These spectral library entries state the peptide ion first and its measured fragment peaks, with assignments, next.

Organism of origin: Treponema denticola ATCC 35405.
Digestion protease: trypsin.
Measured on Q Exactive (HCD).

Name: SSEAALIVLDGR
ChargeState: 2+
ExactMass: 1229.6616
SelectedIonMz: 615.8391
mzs: [120.081,129.066,129.102,130.086,136.076,142.123,143.118,147.077,147.113,152.107,157.061,158.092,159.077,171.113,175.072,175.119,185.092,185.129,185.165,186.124,187.071,187.144,197.129,199.072,199.181,201.087,201.124,213.160,214.118,215.139,217.082,226.119,229.118,232.141,244.166,256.166,258.144,270.109,272.124,276.155,285.156,286.104,288.119,304.114,316.114,330.136,347.168,357.141,375.152,375.225,428.177,443.222,446.189,460.252,516.205,559.325,588.337,672.406,716.388,785.490,845.433,856.528,927.563,1088.547]
intensities: [150,73,275,165,161,96,101,75,126,58,142,75,55,97,97,184,66,57,62,95,62,151,88,75,54,124,73,56,83,99,106,56,62,999,148,63,76,54,60,67,84,216,113,90,68,89,335,86,64,54,72,68,77,157,118,206,65,275,70,175,71,124,62,78]
label: [null,null,null,null,null,null,null,"a2",null,null,"b2-H2O","y1-NH3",null,null,"b2","y1",null,"internal AL","internal IV-CO",null,null,null,null,"internal SE-H2O",null,"internal EA","internal LD-CO","internal IV",null,null,"internal SE",null,"internal LD","y2",null,"internal AAL",null,"internal SEA-H2O","internal EAA",null,null,"b3-H2O","internal SEA","b3",null,null,"y3","b4-H2O","b4",null,"b5-H2O","y4-NH3","b5","y4",null,"y5",null,"y6",null,"y7",null,"y8","y9",null]
Confidence: 99%

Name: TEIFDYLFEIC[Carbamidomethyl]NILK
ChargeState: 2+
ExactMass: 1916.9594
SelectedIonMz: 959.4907
mzs: [120.081,129.102,130.086,133.043,136.076,140.071,147.113,168.066,185.092,200.139,203.103,213.087,215.139,228.134,231.098,233.165,243.134,249.123,249.160,251.103,260.197,261.160,263.103,274.122,275.081,277.118,277.154,279.098,326.171,344.181,349.140,360.168,373.281,376.188,385.154,388.165,390.202,392.183,426.164,473.252,487.324,491.179,501.250,509.196,511.255,517.197,539.252,550.234,553.267,588.266,606.277,630.303,647.251,647.354,664.275,668.294,760.439,777.361,889.482,890.467,1036.550,1149.634,1312.697,1427.723]
intensities: [139,43,41,26,141,63,72,47,42,23,423,36,42,32,999,97,33,22,35,34,84,83,78,53,142,95,49,65,40,147,30,46,36,122,30,212,100,64,90,35,75,22,66,26,30,25,49,23,24,25,21,34,22,138,36,37,73,47,64,37,112,52,25,26]
label: ["Imm-F","y1-H2O","y1-NH3","Imm-C(cam)","Imm-Y",null,"y1",null,null,"internal NI-CO","a2","b2-H2O","internal EI-CO","internal NI","b2","internal IF-CO","internal EI","internal FE-CO","internal YL-CO","internal DY-CO","y2","internal IF","internal FD","internal IC[Carbamidomethyl]","internal C[Carbamidomethyl]N","internal FE","internal YL","internal DY","b3-H2O","b3",null,null,"y3","internal IFD",null,"internal IC[Carbamidomethyl]N","internal EIF","internal DYL","internal FDY",null,"y4",null,"internal IC[Carbamidomethyl]NI",null,null,null,"internal IFDY","internal FEIC[Carbamidomethyl]","internal YLFE","b5-H2O","b5",null,null,"y5",null,null,"y6",null,"y7",null,"y8","y9","y10","y11"]
Confidence: 99%